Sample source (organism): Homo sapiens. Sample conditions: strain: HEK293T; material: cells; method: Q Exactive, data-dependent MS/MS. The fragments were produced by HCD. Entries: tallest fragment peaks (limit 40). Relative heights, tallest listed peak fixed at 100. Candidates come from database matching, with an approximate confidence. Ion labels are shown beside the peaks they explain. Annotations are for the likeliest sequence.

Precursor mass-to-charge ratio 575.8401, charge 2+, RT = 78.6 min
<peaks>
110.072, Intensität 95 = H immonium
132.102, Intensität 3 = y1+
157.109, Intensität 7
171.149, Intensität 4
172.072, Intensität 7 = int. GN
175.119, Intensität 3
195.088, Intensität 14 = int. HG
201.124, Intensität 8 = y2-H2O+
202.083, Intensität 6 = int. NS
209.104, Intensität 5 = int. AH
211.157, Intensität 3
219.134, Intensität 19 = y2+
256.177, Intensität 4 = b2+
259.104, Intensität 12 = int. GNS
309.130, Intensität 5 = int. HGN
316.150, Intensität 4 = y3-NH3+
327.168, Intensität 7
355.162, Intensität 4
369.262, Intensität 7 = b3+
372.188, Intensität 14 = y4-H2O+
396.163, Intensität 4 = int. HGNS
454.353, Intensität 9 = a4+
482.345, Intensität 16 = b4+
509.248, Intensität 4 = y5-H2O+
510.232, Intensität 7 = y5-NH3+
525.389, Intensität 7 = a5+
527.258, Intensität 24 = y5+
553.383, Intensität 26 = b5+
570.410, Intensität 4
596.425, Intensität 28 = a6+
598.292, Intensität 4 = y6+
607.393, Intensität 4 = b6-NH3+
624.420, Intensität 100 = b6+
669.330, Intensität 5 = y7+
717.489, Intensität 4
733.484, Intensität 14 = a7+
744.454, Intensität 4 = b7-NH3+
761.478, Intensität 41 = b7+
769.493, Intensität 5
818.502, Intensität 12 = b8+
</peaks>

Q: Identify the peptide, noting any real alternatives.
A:
1) RVLIAAHGNSL (very high, 99%)

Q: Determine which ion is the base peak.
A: m/z 624.420, ion b6+, the first 6 residues (RVLIAA), charge 1+.

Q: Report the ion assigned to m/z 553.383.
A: m/z 553.383 is b5+: the first 5 residues (RVLIA), charge 1+.

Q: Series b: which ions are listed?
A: b2, b3, b4, b5, b6, b7 and b8.